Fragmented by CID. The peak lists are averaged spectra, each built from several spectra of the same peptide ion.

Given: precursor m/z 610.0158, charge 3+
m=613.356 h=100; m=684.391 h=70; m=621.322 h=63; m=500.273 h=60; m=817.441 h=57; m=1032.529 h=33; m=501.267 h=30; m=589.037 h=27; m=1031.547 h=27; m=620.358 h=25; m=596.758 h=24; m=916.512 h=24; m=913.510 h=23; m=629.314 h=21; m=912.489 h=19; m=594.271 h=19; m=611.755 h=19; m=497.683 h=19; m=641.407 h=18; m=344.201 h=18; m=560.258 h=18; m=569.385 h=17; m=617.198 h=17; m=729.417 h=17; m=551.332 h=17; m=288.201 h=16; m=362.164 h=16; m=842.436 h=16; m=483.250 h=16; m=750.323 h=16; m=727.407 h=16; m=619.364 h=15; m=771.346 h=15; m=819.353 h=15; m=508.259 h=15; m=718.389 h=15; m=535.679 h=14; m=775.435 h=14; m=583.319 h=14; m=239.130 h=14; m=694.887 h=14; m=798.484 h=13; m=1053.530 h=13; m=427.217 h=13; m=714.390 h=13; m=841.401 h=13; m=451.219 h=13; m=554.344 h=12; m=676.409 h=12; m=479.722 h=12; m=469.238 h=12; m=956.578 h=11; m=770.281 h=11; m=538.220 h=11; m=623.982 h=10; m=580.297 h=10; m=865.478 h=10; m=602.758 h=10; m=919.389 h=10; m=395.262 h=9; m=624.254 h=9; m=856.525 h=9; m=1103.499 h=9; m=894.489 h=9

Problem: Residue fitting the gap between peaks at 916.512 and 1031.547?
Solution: The match is aspartate (D): gap 115.035, residue mass 115.027.

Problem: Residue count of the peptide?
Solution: Residue count: 17.

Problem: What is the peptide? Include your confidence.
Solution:
1) [+42.0106]-AGSLHLPVVDLALPDLR (prob. 99%)

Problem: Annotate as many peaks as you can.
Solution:
288.201,y2
500.273,y4
613.356,y5
684.391,y6
912.489,y8
729.417,y13++
508.259,b5
621.322,b6
718.389,b7
817.441,b8
916.512,b9
1031.547,b10
483.250,y4-NH3
894.489,y8-H2O
395.262,internal-LALP

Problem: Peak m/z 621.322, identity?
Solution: m/z 621.322 = b6; the first 6 residues (AGSLHL), charge 1+.

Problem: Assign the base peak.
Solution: m/z 613.356: y5, the last 5 residues (LPDLR), charge 1+.

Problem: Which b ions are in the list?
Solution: b5, b6, b7, b8, b9 and b10.

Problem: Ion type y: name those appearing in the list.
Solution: y2, y4, y5, y6, y8 and y13.